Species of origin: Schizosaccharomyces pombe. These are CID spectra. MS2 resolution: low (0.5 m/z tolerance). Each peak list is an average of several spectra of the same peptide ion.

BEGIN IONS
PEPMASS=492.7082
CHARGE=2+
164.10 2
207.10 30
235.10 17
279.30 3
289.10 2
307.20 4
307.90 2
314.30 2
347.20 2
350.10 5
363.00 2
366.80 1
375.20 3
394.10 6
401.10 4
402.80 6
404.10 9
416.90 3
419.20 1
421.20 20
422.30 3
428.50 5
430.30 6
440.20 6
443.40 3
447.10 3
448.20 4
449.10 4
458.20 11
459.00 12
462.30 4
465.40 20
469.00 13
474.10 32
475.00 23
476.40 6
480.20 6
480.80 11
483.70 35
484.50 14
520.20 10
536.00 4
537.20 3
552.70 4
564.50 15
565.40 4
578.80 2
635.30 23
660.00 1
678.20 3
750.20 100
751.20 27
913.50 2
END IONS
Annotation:
y2: 307.20
y3: 421.20
y4: 520.20
y5: 635.30
y6: 750.20
y7: 913.50
b2: 235.10
b3: 350.10
b6: 678.20
y2-H2O: 289.10
y3-NH3: 404.10
b4-H2O: 447.10
a2: 207.10
p-H2O(2+): 483.70
y3 M+1: 422.30
y6 M+1: 751.20
Candidate peptides:
  AYDDVNC[Carbamidomethyl]K (prob. 99%)
Modifications: carbamidomethylation on C7
Theoretical neutral mass: 983.4018 Da
Explained intensity: 54%
Bond coverage: 6 of 7
From protein: Uncharacterized protein C922.04 (SPAC922.04, Q9URX2)
Position in protein: 40-47